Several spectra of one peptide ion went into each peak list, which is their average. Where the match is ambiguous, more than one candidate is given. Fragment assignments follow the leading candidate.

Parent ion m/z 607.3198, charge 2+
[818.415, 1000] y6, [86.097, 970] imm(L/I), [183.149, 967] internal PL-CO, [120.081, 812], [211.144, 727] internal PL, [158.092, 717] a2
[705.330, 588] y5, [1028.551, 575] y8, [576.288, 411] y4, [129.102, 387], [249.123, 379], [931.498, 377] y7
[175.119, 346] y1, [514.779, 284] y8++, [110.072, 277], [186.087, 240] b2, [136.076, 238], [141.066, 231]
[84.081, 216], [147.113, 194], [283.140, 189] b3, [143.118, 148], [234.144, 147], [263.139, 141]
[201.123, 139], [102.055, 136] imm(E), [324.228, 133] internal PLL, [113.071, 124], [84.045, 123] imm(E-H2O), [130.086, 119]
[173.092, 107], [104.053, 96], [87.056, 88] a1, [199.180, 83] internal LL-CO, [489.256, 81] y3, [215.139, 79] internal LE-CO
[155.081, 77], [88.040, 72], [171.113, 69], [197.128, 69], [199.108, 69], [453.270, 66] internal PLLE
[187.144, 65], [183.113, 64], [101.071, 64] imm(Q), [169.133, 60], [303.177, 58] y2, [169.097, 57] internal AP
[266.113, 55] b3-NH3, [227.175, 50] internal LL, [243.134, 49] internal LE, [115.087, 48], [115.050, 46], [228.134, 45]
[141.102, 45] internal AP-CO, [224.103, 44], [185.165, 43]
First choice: NAPLLESWQR (prob. 99%)
Mods: none
Formula: C54H84N16O16
Intensity explained: 65%
Protein: Uncharacterized protein YcgB (ycgB, P29013)
Protein's organism: Escherichia coli
Order not shown by the fragments: N1-A2

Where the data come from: Species of origin: Escherichia coli. Peptides were fragmented with HCD.